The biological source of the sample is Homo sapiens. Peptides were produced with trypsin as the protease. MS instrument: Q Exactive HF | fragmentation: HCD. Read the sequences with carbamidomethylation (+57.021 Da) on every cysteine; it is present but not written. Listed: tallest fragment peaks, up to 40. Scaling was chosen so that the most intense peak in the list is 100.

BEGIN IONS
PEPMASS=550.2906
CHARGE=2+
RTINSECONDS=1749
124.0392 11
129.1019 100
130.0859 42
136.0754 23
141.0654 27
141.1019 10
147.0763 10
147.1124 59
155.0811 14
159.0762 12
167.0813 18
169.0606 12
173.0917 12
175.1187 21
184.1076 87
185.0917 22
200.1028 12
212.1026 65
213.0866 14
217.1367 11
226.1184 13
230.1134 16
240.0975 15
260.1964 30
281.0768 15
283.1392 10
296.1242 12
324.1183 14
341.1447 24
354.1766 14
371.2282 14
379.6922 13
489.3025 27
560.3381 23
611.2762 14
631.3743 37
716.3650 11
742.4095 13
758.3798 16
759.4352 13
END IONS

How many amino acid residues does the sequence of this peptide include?
Peptide length = 10 residues.

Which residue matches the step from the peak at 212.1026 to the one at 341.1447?
The step is 129.0421; glutamate (E) has residue mass 129.0426 and matches it.

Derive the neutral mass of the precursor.
Take the m/z, subtract 1.00728, multiply what remains by 2, and you get 1098.567 Da.

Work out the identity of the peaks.
y1 +K 147.1124
y2 +L 260.1964
y4 +TQ 489.3025
y5 +A 560.3381
y6 +A 631.3743
y7 +Q 759.4352
b1 +[Delta:H(2)C(2)]-N 141.0654
b2 +A 212.1026
b3 +E 341.1447
b6 +QAA 611.2762
y1-H2O 129.1019
y1-NH3 130.0859
y3-NH3 371.2282
y7-NH3 742.4095
b3-NH3 324.1183
a2 184.1076
internal-AT-H2O 155.0811
internal-AT 173.0917
internal-QA 200.1028
internal-TQ 230.1134

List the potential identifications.
  [Delta:H(2)C(2)]-NAEQAATQLK: probable

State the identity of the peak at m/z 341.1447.
The m/z 341.1447 peak is b3, meaning the first 3 residues (NAE), charge 1+.

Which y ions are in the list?
y1, y2, y4, y5, y6 and y7.